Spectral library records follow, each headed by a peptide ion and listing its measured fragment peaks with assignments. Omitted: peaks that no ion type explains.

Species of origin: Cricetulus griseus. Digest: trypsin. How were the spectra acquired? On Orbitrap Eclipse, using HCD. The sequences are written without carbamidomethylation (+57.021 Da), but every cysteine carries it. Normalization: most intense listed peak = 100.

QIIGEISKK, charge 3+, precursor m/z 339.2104
<101.071, 15.5> (a1)
<102.055, 13.3> (immonium E)
<129.102, 100.0> (y1-H2O)
<130.086, 20.0> (y1-NH3)
<147.113, 24.4> (y1)
<224.140, 9.2> (b2-H2O)
<275.208, 11.2> (y2)
<331.198, 8.3> (y6^2)
<362.240, 24.3> (y3)
<475.324, 15.0> (y4)
<523.288, 9.3> (b5-H2O)
<661.388, 25.9> (y6)
Chance of being right: 0.99

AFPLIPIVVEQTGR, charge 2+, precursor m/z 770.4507
<175.119, 4.9> (y1)
<183.149, 7.6> (internal-PL-CO)
<191.118, 3.6> (a2)
<211.144, 26.8> (internal-PL)
<213.160, 1.7> (internal-IV)
<219.113, 1.9> (b2)
<316.166, 9.0> (b3)
<324.229, 12.8> (internal-PLI)
<401.256, 4.4> (a4)
<429.251, 13.0> (b4)
<461.248, 1.8> (y4)
<499.786, 6.4> (y9^2)
<514.340, 4.7> (a5)
<542.335, 7.7> (b5)
<556.328, 2.6> (y10^2)
<590.291, 2.1> (y5)
<661.397, 5.5> (y12^2)
<689.359, 3.0> (y6)
<788.426, 2.5> (y7)
<998.564, 100.0> (y9)
<1111.648, 7.0> (y10)
<1224.726, 1.8> (y11)
<1321.784, 4.4> (y12)
Chance of being right: 0.99

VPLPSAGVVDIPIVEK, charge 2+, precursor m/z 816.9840
<147.113, 15.6> (y1)
<169.134, 18.0> (a2)
<183.149, 9.9> (internal-PL-CO)
<185.092, 5.9> (internal-PS)
<197.129, 46.6> (b2)
<201.124, 11.4> (internal-DI-CO)
<211.144, 12.9> (internal-PL)
<229.119, 11.0> (internal-DI)
<256.129, 5.2> (internal-PSA)
<258.145, 11.0> (y2-H2O)
<276.156, 16.3> (y2)
<310.213, 28.5> (b3)
<375.225, 12.0> (y3)
<412.220, 14.0> (internal-PSAGV)
<511.288, 8.3> (internal-PSAGVV)
<585.362, 41.2> (y5)
<662.381, 100.0> (y13^2)
<698.446, 19.1> (y6)
<718.923, 17.4> (y14^2)
<721.424, 7.6> (b8)
<767.449, 13.1> (y15^2)
<813.473, 15.1> (y7)
<912.542, 29.9> (y8)
<935.521, 14.7> (b10)
<1011.610, 5.4> (y9)
<1048.604, 24.0> (b11)
<1068.632, 23.4> (y10)
<1139.667, 12.1> (y11)
<1226.701, 13.7> (y12)
<1258.742, 6.1> (b13)
<1323.753, 78.9> (y13)
<1436.835, 14.3> (y14)
Chance of being right: 0.99

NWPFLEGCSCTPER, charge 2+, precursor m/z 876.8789
<159.092, 11.7> (immonium W)
<175.119, 12.9> (y1)
<217.134, 19.2> (internal-PF-CO)
<245.129, 23.3> (internal-PF)
<273.135, 57.6> (a2)
<301.130, 17.3> (b2)
<358.213, 13.1> (internal-PFL)
<401.215, 15.5> (y3)
<487.255, 12.0> (internal-PFLE)
<726.817, 100.0> (y12^2)
<749.327, 12.2> (y6)
<909.355, 9.7> (y7)
<966.378, 57.9> (y8)
<1095.421, 46.3> (y9)
<1208.504, 41.0> (y10)
<1355.572, 19.7> (y11)
<1452.626, 94.5> (y12)
Chance of being right: 0.99

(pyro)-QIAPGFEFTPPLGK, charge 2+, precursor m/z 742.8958
<155.082, 11.9> (internal-PG)
<204.134, 14.2> (y2)
<277.119, 3.8> (internal-FE)
<302.150, 9.7> (internal-PGF)
<393.214, 4.6> (b4)
<414.272, 7.8> (y4)
<431.193, 31.3> (internal-PGFE)
<450.235, 11.7> (b5)
<511.325, 77.7> (y5)
<578.262, 8.9> (internal-PGFEF)
<586.312, 9.3> (y11-H2O^2)
<595.317, 100.0> (y11^2)
<612.373, 18.0> (y6)
<630.835, 10.0> (y12^2)
<679.309, 12.4> (internal-PGFEFT)
<759.441, 22.0> (y7)
<870.471, 4.3> (y8-H2O)
<888.483, 29.1> (y8)
<1035.551, 11.2> (y9)
<1092.572, 17.7> (y10)
<1189.625, 9.4> (y11)
Chance of being right: 0.99